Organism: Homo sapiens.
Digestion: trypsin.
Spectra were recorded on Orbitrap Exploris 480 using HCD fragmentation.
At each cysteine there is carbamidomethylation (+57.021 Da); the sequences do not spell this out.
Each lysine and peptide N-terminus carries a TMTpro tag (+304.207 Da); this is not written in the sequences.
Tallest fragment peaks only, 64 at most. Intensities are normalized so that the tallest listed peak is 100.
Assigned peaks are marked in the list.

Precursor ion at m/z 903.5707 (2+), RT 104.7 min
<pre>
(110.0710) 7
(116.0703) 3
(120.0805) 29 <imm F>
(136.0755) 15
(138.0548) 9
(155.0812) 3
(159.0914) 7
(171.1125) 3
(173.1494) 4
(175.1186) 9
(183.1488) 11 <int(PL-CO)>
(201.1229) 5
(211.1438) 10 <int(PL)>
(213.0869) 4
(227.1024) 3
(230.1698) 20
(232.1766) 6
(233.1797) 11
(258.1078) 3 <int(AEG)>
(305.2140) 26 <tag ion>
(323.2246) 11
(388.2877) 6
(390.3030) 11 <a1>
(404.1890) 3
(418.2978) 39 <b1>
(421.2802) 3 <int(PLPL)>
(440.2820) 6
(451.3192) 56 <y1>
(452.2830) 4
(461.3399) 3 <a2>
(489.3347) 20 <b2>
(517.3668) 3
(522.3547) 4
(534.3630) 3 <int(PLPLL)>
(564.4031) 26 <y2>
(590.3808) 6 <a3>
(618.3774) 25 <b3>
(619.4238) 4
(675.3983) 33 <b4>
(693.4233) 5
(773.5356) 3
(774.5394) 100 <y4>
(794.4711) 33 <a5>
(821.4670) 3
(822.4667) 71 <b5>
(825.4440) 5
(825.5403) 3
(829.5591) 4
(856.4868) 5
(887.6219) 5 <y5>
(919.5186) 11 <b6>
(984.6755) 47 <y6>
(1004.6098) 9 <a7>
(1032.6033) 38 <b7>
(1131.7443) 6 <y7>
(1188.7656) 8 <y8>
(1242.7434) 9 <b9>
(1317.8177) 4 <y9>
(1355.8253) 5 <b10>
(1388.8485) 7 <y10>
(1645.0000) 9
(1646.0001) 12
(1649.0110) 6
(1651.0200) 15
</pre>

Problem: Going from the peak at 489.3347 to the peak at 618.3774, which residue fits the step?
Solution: Difference 129.0427, in line with glutamate (E) (residue mass 129.0426).

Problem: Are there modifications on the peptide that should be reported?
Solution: Negative.

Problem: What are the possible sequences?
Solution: LAEGFPLPLLK (0.99)

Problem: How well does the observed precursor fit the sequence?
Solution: With a calculated m/z of 903.5729, the error comes to -2.4 ppm.

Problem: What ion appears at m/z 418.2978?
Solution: m/z 418.2978 is due to b1, that is, the first residue (L), charge 1+.

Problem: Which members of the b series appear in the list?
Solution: b1, b2, b3, b4, b5, b6, b7, b9 and b10.

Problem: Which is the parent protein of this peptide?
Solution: Lipopolysaccharide-binding protein (LBP, P18428), residues 444 to 454.